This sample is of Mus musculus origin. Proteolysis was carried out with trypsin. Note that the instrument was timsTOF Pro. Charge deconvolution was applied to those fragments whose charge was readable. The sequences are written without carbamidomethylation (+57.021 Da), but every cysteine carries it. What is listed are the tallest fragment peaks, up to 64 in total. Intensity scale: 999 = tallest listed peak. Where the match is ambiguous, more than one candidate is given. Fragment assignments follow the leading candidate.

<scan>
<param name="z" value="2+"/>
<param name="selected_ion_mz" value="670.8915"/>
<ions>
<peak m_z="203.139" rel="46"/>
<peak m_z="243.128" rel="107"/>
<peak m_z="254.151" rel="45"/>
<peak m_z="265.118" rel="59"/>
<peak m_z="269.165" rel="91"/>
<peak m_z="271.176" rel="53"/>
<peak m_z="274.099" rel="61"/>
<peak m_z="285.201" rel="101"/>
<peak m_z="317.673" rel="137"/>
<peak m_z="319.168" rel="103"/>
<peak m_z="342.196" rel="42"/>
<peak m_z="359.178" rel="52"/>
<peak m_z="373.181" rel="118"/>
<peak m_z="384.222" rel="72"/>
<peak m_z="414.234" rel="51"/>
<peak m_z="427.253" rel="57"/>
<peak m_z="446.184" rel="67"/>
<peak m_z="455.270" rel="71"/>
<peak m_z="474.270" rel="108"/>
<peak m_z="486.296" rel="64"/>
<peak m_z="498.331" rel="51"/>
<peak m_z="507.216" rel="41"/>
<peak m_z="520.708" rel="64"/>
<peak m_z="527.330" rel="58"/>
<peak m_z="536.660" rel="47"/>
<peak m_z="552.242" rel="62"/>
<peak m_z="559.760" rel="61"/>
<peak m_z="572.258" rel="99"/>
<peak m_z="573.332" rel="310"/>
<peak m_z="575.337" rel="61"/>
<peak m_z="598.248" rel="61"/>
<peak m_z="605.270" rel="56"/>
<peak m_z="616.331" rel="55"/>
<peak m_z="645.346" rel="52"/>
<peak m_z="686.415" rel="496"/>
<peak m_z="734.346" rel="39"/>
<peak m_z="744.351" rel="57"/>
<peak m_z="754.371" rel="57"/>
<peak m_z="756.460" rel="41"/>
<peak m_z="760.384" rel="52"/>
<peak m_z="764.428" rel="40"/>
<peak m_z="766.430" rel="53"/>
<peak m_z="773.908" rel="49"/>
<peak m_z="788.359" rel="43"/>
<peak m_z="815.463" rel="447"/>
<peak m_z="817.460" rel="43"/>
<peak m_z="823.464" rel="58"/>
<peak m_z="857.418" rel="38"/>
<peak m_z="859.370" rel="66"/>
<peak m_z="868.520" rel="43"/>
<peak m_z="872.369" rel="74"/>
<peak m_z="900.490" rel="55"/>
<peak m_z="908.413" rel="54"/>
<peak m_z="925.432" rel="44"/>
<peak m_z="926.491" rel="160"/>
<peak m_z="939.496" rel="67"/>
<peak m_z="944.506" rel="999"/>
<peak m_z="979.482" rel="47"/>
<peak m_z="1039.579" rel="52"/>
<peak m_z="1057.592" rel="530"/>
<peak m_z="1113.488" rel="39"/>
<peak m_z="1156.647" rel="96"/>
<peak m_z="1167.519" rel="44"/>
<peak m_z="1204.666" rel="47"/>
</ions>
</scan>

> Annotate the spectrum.
ion	m/z
y4	486.296
y5 +S	573.332
y6 +L	686.415
y7 +E	815.463
y8 +E	944.506
y9 +L	1057.592
y10 +V	1156.647
y2-NH3	271.176
y8-H2O	926.491
y9-H2O	1039.579

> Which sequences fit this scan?
ALVLEELSPTLR
Chance of being right: 99%

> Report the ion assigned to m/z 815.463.
The peak at m/z 815.463 is the ion y7, which here means the last 7 residues (ELSPTLR), charge 1+.

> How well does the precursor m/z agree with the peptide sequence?
Error in ppm: -2.0 (calculated m/z 670.8928).

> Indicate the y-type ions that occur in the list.
y4, y5, y6, y7, y8, y9 and y10.